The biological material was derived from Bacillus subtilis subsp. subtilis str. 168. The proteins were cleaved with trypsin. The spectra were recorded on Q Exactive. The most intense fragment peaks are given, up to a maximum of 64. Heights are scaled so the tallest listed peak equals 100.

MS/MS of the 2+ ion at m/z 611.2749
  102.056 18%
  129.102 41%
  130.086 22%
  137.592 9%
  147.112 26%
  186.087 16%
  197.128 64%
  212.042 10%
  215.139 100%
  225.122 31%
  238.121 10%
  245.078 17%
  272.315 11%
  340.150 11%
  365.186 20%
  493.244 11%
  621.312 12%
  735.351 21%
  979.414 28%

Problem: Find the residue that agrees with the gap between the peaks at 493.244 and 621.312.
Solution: The residue mass of glutamine (Q) is 128.059, which matches the gap of 128.068.

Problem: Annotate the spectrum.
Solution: y1 +K = 147.112, y3 +SM = 365.186, y4 +Q = 493.244, y5 +Q = 621.312, y6 +N = 735.351, y8 +DE = 979.414, y1-H2O = 129.102, y1-NH3 = 130.086, b2-H2O = 225.122, b3-H2O = 340.150, a1 = 102.056, a2 = 215.139, int DE = 245.078

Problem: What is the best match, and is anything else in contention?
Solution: ELDENQQSMK
ID confidence: 0.99
Competing matches: n/a

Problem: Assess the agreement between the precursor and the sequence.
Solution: That is an error of +0.8 ppm, since the calculated m/z is 611.2744.

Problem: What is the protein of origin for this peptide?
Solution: SPbeta prophage-derived pesticidal crystal protein-like YokG (yokG, O32000), residues 147 to 156.

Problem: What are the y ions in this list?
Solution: y1, y3, y4, y5, y6 and y8.

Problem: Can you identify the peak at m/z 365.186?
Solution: The peak at m/z 365.186 comes from y3, that is, the last 3 residues (SMK), charge 1+.